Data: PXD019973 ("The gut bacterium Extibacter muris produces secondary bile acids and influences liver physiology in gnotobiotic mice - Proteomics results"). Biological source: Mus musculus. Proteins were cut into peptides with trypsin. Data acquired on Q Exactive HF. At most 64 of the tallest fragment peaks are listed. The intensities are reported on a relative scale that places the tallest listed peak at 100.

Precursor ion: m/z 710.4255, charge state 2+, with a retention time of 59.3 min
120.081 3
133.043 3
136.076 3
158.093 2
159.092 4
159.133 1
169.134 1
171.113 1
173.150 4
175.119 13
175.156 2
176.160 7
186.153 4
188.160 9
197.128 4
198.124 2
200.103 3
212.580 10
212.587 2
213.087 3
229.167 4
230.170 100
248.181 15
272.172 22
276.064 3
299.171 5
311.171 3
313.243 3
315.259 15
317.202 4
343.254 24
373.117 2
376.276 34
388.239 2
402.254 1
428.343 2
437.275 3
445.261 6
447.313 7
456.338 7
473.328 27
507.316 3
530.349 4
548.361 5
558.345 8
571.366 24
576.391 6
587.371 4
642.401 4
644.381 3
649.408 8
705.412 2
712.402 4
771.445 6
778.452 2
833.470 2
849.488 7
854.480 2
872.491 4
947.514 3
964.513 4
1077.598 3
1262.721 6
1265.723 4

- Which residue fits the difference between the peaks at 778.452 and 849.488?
  The residue matching the gap of 71.036 is alanine (A), residue mass 71.037.

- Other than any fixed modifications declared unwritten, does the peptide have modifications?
  Yes. Mods: a TMT 6/10/11-plex tag on the N-terminus and a TMT 6/10/11-plex tag on K9.

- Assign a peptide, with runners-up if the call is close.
  (tmt)-LIDAETTAK(tmt)
Probability correct: 99%

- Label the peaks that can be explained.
  230.170 tag ion; 315.259 a1; 343.254 b1; 376.276 y1; 428.343 a2; 447.313 y2; 456.338 b2; 530.349 y3-H2O; 548.361 y3; 571.366 b3; 642.401 b4; 649.408 y4; 771.445 b5; 778.452 y5; 849.488 y6; 854.480 b6-H2O; 872.491 b6; 964.513 y7; 1077.598 y8

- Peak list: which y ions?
  y1, y2, y3, y4, y5, y6, y7 and y8.

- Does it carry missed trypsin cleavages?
  No missed cleavages.

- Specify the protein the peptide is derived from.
  Triokinase/FMN cyclase (Tkfc, Q8VC30), residues 326 to 334.

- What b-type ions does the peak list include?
  b1, b2, b3, b4, b5 and b6.